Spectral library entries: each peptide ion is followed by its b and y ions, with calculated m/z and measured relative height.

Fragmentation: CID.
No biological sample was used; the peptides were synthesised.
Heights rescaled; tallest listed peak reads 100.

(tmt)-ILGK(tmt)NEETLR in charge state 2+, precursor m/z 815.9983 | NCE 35
- 288.20[6] y2
- 343.25[56] b1
- 389.25[49] y3
- 456.34[40] b2
- 492.83[13] b5²⁺
- 513.36[9] b3
- 518.29[65] y4
- 557.36[27] b6²⁺
- 559.82[15] y7²⁺
- 588.33[28] y8²⁺
- 621.88[49] b7²⁺
- 644.87[36] y9²⁺
- 647.34[13] y5
- 672.40[67] b8²⁺
- 728.94[95] b9²⁺
- 761.38[32] y6
- 870.62[23] b4
- 984.66[25] b5
- 1113.70[71] b6
- 1118.64[15] y7
- 1175.66[94] y8
- 1242.75[60] b7
- 1288.74[100] y9
- 1343.79[20] b8
- 1456.88[61] b9

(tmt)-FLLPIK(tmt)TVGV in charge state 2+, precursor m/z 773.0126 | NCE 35
- 377.24[29] b1
- 490.32[59] b2
- 585.90[17] b6²⁺
- 603.41[81] b3
- 636.43[52] b7²⁺
- 685.96[80] b8²⁺
- 700.46[2] b4
- 714.47[20] b9²⁺
- 732.48[10] y5
- 813.54[6] b5
- 845.57[3] y6
- 942.62[100] y7
- 1055.70[28] y8
- 1168.79[19] y9
- 1170.80[2] b6
- 1370.92[1] b8

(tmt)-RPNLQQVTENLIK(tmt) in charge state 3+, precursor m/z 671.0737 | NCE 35
- 299.19[1] b3²⁺
- 355.73[3] b4²⁺
- 358.75[1] y4²⁺
- 376.28[47] y1
- 386.27[6] b1
- 419.76[6] b5²⁺
- 473.79[2] y6²⁺
- 483.32[2] b2
- 483.79[53] b6²⁺
- 489.36[68] y2
- 523.33[19] y7²⁺
- 533.32[37] b7²⁺
- 583.85[32] b8²⁺
- 597.37[2] b3
- 602.44[20] y3
- 648.37[53] b9²⁺
- 651.38[2] y9²⁺
- 705.39[100] b10²⁺
- 707.93[1] y10²⁺
- 710.45[5] b4
- 716.49[34] y4
- 761.93[83] b11²⁺
- 813.47[3] y12²⁺
- 818.47[16] b12²⁺
- 838.51[11] b5
- 845.53[16] y5
- 946.58[25] y6
- 966.57[17] b6
- 1045.65[4] y7
- 1065.64[7] b7
- 1166.68[2] b8
- 1173.70[2] y8
- 1295.73[2] b9
- 1409.77[1] b10

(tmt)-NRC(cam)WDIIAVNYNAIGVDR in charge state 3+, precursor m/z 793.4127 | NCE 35
- 290.15[2] y2
- 315.68[4] y6²⁺
- 330.68[4] b3²⁺
- 344.21[4] b1
- 372.70[2] y7²⁺
- 389.21[4] y3
- 446.24[12] y4
- 481.23[100] b5²⁺
- 500.31[2] b2
- 511.26[2] y9²⁺
- 537.77[27] b6²⁺
- 559.32[15] y5
- 594.31[50] b7²⁺
- 596.31[4] y11²⁺
- 629.83[58] b8²⁺
- 630.36[50] y6
- 652.85[10] y12²⁺
- 660.34[15] b3
- 679.37[50] b9²⁺
- 709.39[10] y13²⁺
- 736.39[71] b10²⁺
- 744.40[6] y7
- 766.91[40] y14²⁺
- 817.92[17] b11²⁺
- 846.42[6] b4
- 859.95[2] y15²⁺
- 874.94[15] b12²⁺
- 907.46[25] y8
- 910.46[23] b13²⁺
- 961.45[12] b5
- 967.00[17] b14²⁺
- 995.51[4] b15²⁺
- 1018.01[6] y17²⁺
- 1021.51[38] y9
- 1045.05[8] b16²⁺
- 1074.54[15] b6
- 1102.56[35] b17²⁺
- 1120.57[19] y10
- 1187.62[8] b7
- 1191.61[17] y11
- 1258.66[8] b8
- 1304.70[4] y12
- 1357.72[6] b9
- 1417.78[15] y13

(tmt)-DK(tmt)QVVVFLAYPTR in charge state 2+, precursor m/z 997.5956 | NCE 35
- 345.20[2] b1
- 373.22[2] y3
- 536.28[3] y4
- 564.36[12] b6²⁺
- 607.32[3] y5
- 637.90[14] b7²⁺
- 694.44[14] b8²⁺
- 702.46[3] b2
- 720.40[4] y6
- 729.96[16] b9²⁺
- 825.50[100] y12²⁺
- 830.51[7] b3
- 867.47[8] y7
- 910.54[3] b12²⁺
- 929.58[8] b4
- 966.54[18] y8
- 1028.65[7] b5
- 1065.61[8] y9
- 1127.72[8] b6
- 1164.68[6] y10
- 1274.79[5] b7
- 1292.74[5] y11
- 1387.87[6] b8
- 1458.91[8] b9
- 1621.97[6] b10
- 1649.99[3] y12
- 1820.07[2] b12

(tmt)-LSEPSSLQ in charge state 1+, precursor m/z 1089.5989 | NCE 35
- 343.25[10] b1
- 430.29[15] b2
- 434.22[1] y4
- 531.28[35] y5
- 559.33[86] b3
- 656.38[4] b4
- 743.41[15] b5
- 747.35[2] y7
- 830.45[56] b6
- 943.53[100] b7